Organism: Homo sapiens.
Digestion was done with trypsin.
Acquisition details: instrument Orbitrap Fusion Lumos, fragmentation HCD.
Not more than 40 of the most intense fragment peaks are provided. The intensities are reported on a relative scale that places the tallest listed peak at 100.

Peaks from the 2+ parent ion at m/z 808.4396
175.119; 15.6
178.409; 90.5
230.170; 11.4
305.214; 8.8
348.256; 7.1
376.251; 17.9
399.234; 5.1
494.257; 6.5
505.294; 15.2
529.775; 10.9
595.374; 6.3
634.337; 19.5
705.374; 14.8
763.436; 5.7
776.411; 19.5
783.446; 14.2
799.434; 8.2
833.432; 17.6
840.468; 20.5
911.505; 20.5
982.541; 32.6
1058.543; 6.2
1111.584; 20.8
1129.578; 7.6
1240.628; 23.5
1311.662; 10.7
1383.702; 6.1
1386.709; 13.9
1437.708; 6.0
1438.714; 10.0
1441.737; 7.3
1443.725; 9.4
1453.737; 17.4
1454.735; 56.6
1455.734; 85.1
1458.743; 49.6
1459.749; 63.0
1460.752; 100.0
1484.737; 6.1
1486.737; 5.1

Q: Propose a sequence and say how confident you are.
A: (tmtpro)-AEEAAGPGAAALQR
Confidence in the match: 99%

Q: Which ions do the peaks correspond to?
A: 982.541 (y11+); 1240.628 (y13+); 1111.584 (y12+); 840.468 (y9+); 911.505 (y10+); 776.411 (b5+); 634.337 (b3+); 376.251 (b1+); 833.432 (b6+); 175.119 (y1+); 505.294 (b2+); 705.374 (b4+); 783.446 (y8+); 305.214 (intact tag); 799.434 (precursor-H2O++); 1129.578 (b10+); 348.256 (a1+); 1058.543 (b9+); 399.234 (y3-NH3+)

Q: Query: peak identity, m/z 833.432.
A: Peak m/z 833.432 -> b6+: the first 6 residues (AEEAAG), charge 1+.

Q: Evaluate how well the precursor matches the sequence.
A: The m/z should be 808.4398 in theory, so the error is -0.2 ppm.

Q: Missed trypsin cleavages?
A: It has none.

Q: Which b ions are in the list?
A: b1, b2, b3, b4, b5, b6, b9 and b10.